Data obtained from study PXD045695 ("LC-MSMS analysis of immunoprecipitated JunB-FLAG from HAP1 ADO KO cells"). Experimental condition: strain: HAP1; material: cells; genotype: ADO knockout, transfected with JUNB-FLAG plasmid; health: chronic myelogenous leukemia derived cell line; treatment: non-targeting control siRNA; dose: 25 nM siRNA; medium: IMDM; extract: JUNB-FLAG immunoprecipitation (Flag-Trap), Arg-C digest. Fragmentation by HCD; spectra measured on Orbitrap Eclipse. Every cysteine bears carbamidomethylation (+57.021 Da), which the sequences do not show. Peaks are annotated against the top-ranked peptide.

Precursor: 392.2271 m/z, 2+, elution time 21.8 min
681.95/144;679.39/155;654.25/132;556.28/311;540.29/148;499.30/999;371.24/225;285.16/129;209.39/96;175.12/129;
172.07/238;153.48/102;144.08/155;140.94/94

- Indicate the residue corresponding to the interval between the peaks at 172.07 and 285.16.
  Gap 113.09: leucine or isoleucine (L/I), residue mass 113.08.

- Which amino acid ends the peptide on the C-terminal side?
  R = arginine.

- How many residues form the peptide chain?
  Its length is 8 residues.

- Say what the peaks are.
  175.12 y1; 371.24 y3; 499.30 y5; 172.07 b2; 285.16 b3; 144.08 a2

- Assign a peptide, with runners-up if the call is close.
  #1 NGLGAPVR, probability 0.95

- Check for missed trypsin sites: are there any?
  Missed sites: 0.

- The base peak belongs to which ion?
  Assignment for m/z 499.30: y5, i.e. the last 5 residues (GAPVR), charge 1+.